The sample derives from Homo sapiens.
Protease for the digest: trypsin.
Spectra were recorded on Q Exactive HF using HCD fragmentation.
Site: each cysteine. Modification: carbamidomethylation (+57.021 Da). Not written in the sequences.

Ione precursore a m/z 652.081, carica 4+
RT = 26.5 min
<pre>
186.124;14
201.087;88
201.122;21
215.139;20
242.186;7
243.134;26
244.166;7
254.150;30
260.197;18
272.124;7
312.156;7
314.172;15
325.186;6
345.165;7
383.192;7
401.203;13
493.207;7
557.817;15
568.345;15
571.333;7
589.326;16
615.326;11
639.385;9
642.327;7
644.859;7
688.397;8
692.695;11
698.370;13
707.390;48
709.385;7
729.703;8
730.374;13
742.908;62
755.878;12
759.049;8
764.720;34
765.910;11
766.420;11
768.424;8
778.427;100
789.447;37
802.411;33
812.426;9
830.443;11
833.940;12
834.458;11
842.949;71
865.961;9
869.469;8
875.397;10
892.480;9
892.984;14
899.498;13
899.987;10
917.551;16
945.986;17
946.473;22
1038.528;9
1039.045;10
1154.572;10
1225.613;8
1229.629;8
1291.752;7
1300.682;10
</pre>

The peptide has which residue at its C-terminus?
K = lysine.

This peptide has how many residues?
A total of 23 residues.

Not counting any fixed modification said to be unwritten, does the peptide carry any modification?
The answer is no.

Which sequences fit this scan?
  AELSEGKCAELEEELKTVTNNLK, probability 99%

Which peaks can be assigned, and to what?
b2 at 201.087 | y7 at 789.447 | y20 3+ at 764.720 | y21 3+ at 802.411 | y2 at 260.197 | y16 2+ at 945.986 | y8 at 917.551 | y5 at 589.326 | b3 at 314.172 | b4 at 401.203 | y13 2+ at 765.910 | y18 3+ at 692.695 | y14 2+ at 830.443 | b8 at 875.397 | y15 2+ at 865.961 | y18 2+ at 1038.528 | y6 at 688.397 | y10-H2O 2+ at 571.333 | y11 2+ at 644.859 | y2-H2O at 242.186 | b4-H2O at 383.192 | y12 2+ at 709.385